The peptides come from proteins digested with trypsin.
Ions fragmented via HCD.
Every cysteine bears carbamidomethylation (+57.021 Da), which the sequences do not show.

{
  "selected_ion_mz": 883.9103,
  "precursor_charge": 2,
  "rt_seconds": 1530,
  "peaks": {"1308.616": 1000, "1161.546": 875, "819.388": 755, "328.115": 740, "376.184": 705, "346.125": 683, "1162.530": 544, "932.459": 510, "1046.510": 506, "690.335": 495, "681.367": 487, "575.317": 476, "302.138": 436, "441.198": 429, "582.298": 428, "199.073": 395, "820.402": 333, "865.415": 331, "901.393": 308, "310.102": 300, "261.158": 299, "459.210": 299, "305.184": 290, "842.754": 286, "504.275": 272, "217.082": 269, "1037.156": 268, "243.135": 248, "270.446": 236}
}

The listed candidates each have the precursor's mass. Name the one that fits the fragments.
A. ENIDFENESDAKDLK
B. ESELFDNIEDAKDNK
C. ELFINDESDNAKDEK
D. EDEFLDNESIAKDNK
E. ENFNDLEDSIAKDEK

ESELFDNIEDAKDNK (B).

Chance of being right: 99%
Peak labels:
199.073,b2-H2O
217.082,b2
243.135,internal EL
261.158,y2
328.115,b3-H2O
346.125,b3
376.184,y3
441.198,b4-H2O
459.210,b4
504.275,y4
575.317,y5
690.335,y6
819.388,y7
932.459,y8
1046.510,y9
1161.546,y10
1308.616,y11